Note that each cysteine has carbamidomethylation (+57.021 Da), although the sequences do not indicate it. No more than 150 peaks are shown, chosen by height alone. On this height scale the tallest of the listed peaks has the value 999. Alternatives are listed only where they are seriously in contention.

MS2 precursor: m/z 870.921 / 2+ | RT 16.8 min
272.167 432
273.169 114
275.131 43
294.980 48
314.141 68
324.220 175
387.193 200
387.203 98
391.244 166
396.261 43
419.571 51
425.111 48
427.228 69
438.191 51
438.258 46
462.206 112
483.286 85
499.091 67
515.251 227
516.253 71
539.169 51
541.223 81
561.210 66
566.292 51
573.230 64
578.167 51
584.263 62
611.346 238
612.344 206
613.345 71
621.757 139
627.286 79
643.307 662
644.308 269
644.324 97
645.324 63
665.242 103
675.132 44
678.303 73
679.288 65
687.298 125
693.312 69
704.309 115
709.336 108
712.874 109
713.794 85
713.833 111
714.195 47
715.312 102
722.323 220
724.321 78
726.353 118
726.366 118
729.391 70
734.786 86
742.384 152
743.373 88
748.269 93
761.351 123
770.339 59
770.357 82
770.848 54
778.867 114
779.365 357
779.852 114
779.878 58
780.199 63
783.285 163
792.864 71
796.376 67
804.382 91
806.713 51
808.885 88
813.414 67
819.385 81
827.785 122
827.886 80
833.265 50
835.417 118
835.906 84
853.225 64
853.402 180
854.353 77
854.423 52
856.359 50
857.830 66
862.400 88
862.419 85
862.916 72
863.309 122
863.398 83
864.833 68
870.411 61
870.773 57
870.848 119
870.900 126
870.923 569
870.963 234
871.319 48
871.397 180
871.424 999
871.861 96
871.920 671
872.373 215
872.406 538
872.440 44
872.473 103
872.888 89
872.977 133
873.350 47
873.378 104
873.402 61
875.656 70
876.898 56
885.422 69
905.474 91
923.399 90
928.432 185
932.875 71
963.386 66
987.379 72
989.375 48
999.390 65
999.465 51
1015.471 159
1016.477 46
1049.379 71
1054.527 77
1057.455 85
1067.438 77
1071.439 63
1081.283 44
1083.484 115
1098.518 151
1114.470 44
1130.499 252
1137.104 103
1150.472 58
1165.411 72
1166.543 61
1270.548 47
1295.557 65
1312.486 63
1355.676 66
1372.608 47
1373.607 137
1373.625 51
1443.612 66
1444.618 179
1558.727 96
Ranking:
1. ALLANQDSGEVQQDPR (confidence 0.99)
PTMs: none; Theoretical neutral mass: 1739.8438 Da; Bonds covered: 13 of 15; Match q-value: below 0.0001
Peak labels:
y2: 272.167
y2 iso1: 273.169
int ANQ: 314.141
y3: 387.203
int LANQ: 427.228
b5: 483.286
y4: 515.251
y4 iso1: 516.253
b6: 611.346
y5: 643.307
y5 iso1: 644.308
y12-17^2: 678.303
b7-17: 709.336
y13-17^2: 713.794
y13^2: 722.323
b7: 726.366
y6: 742.384
y14-17^2: 770.357
y14^2: 778.867
b8-17: 796.376
b8: 813.414
y15^2: 835.417
b9-17: 853.402
precursor-17^2: 862.419
precursor-17^2 iso1: 862.916
precursor^2: 870.923
y8: 928.432
b10: 999.465
y9: 1015.471
y9 iso1: 1016.477
b11: 1098.518
y10: 1130.499
y12: 1372.608
y13: 1443.612

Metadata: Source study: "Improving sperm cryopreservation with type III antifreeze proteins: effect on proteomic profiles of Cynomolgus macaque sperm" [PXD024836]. Experimental condition: organism: Macaca fascicularis; material: sperm. Digestion of the proteins employed trypsin. Source instrument: timsTOF Pro.